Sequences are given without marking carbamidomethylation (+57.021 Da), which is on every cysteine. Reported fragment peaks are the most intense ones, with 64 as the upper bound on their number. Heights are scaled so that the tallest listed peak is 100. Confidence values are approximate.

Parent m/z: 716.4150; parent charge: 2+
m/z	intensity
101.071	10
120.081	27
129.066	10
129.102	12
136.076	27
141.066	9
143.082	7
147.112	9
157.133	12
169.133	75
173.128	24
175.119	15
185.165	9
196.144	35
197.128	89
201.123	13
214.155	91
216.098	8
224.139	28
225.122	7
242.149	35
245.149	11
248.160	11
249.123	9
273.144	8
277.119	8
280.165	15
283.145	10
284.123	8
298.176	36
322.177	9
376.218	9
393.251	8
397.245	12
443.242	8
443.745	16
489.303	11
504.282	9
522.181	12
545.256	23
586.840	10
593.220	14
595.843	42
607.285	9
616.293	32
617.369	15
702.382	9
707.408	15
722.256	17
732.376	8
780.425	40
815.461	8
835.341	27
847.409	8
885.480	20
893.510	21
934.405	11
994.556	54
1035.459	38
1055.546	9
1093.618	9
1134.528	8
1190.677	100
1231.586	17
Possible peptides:
1. QLPVTLYQIQTK: near certain, 99%
Mods: none | Molecular formula: C66H110N16O19 | Calculated mass: 1430.8133 Da | Intensity explained: 62% | Bonds covered: 10 of 11 | Precursor neutral mass: 1430.815 Da | Stretches of unproven order: Q1-L2
Matched peaks:
147.112: y1
248.160: y2
376.218: y3
489.303: y4
780.425: y6
893.510: y7
994.556: y8
1093.618: y9
1190.677: y10
595.843: y10^2+
242.149: b2
815.461: b7
129.102: y1-H2O
586.840: y10-H2O^2+
224.139: b2-H2O
225.122: b2-NH3
322.177: b3-NH3
101.071: a1
214.155: a2
707.408: precursor-H2O^2+
169.133: int PV-CO
173.128: int VT-CO
197.128: int PV
201.123: int VT
280.165: int PVT-H2O
298.176: int PVT
702.382: int PVTLYQ
136.076: immonium Y

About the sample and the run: Experimental condition: organism: Synechococcus; treatment: cyanophage infection. Proteins were cut into peptides with trypsin. Mass spectrometer: Q Exactive. Fragmentation method: HCD.